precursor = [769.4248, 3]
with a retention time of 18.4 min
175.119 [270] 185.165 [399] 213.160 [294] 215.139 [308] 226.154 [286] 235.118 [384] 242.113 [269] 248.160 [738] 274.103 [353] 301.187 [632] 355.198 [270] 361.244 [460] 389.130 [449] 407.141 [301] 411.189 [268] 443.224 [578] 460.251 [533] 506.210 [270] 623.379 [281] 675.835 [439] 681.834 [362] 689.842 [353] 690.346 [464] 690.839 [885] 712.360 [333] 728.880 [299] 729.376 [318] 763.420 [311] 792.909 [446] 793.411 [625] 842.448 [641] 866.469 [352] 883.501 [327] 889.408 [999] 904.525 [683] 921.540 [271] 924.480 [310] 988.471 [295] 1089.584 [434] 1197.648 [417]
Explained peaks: 248.160: y2 +TK, 361.244: y3 +L, 623.379: y5 +YV, 921.540: y8 +AQV, 1197.648: y10 +FE, 1089.584: y19^2+, 226.154: b2 +KP, 728.880: b13^2+, 792.909: b14^2+ +Q, 842.448: b15^2+ +V, 763.420: parent-18^3+, 242.113: PGS internal, 355.198: PGSI internal, 729.376: b13^2+ iso1, 793.411: b14^2+ iso1
Suggested sequence: KPGSIKPHTYFEAQVYVLTK
Reliability: 0.90
Mods: none; Elemental formula: C109H168N26O29; Monoisotopic mass: 2305.2471 Da; Matched intensity: 36%; Backbone bonds with an ion: 9 of 19; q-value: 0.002; Protein match: Elongation factor Tu (tuf, A3DJ00); Protein positions: 301-320; Organism: Acetivibrio thermocellus; Termini: one end was not made by the enzyme

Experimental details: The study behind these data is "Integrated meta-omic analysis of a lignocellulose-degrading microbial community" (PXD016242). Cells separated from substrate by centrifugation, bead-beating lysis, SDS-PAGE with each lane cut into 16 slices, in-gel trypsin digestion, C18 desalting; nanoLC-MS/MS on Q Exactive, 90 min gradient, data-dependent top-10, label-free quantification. Conditions of this sample: organism: SEM1b microbial consortium (Ruminiclostridium thermocellum, Coprothermobacter proteolyticus, Methanothermobacter thermautotrophicus and others); material: cells from culture; medium: spruce cellulose medium; time: 13 h. Enzyme used for proteolysis: trypsin. Spectra were recorded on Q Exactive using HCD fragmentation.